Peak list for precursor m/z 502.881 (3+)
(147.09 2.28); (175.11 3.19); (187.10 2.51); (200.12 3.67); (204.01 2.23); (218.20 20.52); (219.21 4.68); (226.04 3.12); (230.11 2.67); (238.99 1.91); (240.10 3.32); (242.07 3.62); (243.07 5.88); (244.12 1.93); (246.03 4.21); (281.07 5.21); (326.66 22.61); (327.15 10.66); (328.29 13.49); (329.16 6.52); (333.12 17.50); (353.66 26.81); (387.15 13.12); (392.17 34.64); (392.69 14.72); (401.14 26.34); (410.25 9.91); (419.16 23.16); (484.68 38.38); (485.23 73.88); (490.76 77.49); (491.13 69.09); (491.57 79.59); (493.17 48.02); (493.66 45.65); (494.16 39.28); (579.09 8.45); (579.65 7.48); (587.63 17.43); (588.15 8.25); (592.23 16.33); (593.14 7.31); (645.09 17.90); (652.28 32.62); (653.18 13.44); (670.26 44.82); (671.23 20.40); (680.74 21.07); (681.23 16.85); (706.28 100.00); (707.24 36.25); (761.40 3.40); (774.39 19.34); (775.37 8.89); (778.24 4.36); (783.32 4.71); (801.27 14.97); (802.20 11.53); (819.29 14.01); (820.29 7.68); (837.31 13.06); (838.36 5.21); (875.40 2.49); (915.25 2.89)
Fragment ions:
y1 147.09
y2-H2O 200.12
y2 218.20
b2 238.99
b7-H2O^2 326.66
y3 333.12
y6^2 353.66
b8-H2O^2 392.17
b8^2 401.14
y7-H2O^2 410.25
y7^2 419.16
b11^2 587.63
y5 592.23
y5 13C 593.14
b12^2 645.09
b7 670.26
b7 13C 671.23
b13^2 680.74
y6 706.28
y6 13C 707.24
b8-H2O 783.32
b8 801.27
y7 837.31
y7 13C 838.36
b9 915.25
Likeliest peptide: HTAADSSMNQMDAK, near certain, 99%
PTMs: none; Chemical formula: C58H95N19O24S2; Matched intensity: 41%; Cleavages seen: 7 of 13; Source protein: General transcription and DNA repair factor IIH helicase/translocase subunit XPB/SSL2 (SSL2, Q00578)

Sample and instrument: The material is from Saccharomyces cerevisiae. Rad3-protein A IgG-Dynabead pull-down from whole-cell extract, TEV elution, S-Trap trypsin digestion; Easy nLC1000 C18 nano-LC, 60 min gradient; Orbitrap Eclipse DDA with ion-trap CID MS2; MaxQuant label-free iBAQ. Experimental condition: material: Rad3-protein A immunoprecipitate (TFIIH) from whole-cell extract; medium: CSM minus leucine; extract: IgG pull-down, TEV elution, trypsin digest. Protease used: trypsin. The instrument in this experiment was Orbitrap Eclipse. Fragment masses are of low resolution, good to about 0.5 m/z.